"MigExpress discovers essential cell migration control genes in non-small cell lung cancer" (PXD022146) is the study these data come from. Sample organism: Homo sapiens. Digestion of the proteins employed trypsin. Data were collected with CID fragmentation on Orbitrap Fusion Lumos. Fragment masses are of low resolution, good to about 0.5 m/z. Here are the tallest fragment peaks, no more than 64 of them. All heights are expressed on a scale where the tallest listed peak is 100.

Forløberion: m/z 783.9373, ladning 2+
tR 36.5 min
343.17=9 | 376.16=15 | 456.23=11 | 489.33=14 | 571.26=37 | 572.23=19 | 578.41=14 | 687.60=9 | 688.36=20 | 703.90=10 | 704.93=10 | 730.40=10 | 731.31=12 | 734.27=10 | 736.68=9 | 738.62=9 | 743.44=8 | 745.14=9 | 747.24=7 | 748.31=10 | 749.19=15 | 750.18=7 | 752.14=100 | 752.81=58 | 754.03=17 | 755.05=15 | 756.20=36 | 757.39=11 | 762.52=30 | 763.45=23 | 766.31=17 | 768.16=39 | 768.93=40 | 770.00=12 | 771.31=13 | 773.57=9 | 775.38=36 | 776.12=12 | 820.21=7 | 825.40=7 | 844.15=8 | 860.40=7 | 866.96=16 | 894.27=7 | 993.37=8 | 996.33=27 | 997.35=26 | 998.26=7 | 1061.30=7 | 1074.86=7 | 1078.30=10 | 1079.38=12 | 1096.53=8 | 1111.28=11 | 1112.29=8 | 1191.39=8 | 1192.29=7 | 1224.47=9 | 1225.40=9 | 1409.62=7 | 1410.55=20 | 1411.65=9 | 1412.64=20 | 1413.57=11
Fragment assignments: 571.26: b3, 996.33: y6, 376.16: y1, 489.33: y2, 731.31: b4, 456.23: b2, 1078.30: b7, 1224.47: y8, 343.17: b1, 1191.39: b8, 1192.29: b8 isotope, 1061.30: b7-NH3
Interpretation: [TMT6plex]-LLDC[Carbamidomethyl]SMEIK[TMT6plex], 0.99
Modified residues: a TMT 6/10/11-plex tag on the N-terminus, carbamidomethylation on C4 and a TMT 6/10/11-plex tag on K9
Calculated monoisotopic mass: 1565.8563 Da
Precursor mass error: +2.4 ppm
Matched intensity: 16%
Cleavages seen: 6 of 8
Protein match: Ubiquitin carboxyl-terminal hydrolase 25 (USP25, Q9UHP3)
Precursor neutral mass: 1565.860 Da